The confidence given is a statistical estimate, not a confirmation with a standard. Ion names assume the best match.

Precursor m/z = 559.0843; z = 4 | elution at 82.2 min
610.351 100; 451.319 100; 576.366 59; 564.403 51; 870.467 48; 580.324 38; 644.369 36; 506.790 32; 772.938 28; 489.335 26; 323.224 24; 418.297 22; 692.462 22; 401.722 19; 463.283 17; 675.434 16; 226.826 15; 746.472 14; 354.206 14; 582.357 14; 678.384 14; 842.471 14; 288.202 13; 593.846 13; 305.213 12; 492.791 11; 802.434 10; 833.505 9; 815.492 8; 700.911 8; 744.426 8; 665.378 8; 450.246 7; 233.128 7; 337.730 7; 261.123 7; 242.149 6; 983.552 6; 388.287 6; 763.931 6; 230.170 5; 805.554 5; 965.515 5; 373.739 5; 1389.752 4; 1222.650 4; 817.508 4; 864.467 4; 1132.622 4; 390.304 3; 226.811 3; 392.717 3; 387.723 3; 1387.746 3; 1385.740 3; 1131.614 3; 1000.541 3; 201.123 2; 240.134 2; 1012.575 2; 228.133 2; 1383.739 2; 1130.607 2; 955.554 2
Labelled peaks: y1 +K[TMTpro] at 451.319, y2 +L at 564.403, b4 at 665.378, b5 +H at 802.434, b5^2 at 401.722, b6^2 +P at 450.246, b7 +L at 1012.575, b7^2 at 506.790, b8^2 +F at 580.324, b10^2 +PV at 678.384, b5-H2O^2 at 392.717, intact tag at 305.213
Peptide matches:
1) [TMTpro]-ATTSHPLFPVLNSLK[TMTpro], 99%
Modified residues: a TMTpro tag on the N-terminus and a TMTpro tag on K15 | Chemical formula: C91[13C]14H171N21[15N]4O27 | Theoretical neutral mass: 2232.3127 Da | Error: -2.1 ppm | Matched intensity: 31% | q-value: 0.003 | Taxon: Bdellovibrio bacteriovorus | Residues whose order the peaks leave open: A1-S4, P9-V10, L11-S13

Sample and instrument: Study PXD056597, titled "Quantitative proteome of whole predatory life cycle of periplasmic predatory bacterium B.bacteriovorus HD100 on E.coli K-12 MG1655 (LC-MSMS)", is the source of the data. The sample was sourced from Bdellovibrio bacteriovorus HD100. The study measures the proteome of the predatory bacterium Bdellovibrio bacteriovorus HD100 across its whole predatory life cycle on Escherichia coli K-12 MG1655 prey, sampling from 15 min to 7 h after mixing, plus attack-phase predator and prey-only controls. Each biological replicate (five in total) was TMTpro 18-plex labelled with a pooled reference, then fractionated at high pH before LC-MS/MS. Sample conditions: strain: HD100 and K-12 MG1655; material: cell pellet; genotype: wild type; medium: Ca/HEPES buffer. Proteins were proteolysed with trypsin. Acquired on Orbitrap Fusion Lumos.